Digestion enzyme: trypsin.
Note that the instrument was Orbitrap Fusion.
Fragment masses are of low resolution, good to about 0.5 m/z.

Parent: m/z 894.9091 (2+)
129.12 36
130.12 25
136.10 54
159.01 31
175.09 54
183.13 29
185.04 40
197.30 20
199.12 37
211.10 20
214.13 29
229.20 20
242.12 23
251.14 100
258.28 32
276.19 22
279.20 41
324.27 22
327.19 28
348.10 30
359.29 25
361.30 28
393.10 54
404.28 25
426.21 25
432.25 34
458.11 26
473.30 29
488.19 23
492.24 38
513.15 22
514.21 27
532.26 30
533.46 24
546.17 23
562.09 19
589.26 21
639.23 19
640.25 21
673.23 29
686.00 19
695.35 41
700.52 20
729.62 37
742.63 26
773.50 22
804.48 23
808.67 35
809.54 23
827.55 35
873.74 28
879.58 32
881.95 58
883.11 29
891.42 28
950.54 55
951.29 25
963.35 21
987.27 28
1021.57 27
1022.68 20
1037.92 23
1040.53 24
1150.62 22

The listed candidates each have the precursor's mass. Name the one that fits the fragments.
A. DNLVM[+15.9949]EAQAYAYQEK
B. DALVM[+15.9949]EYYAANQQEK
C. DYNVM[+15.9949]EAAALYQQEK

C. Tally of matched b and y ions: 3 for A, 6 for B and 13 for C.

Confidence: 0.99
Peaks accounted for:
* 276.19 = y2 +EK
* 404.28 = y3 +Q
* 532.26 = y4 +Q
* 695.35 = y5 +Y
* 808.67 = y6 +L
* 879.58 = y7 +A
* 950.54 = y8 +A
* 1021.57 = y9 +A
* 1150.62 = y10 +E
* 279.20 = b2 +DY
* 393.10 = b3 +N
* 492.24 = b4 +V
* 639.23 = b5 +M[+15.9949]
* 129.12 = y1-H2O
* 514.21 = y4-H2O
* 963.35 = b9-H2O
* 251.14 = a2
* 136.10 = imm. Y
* 809.54 = y6 isotope
* 1022.68 = y9 isotope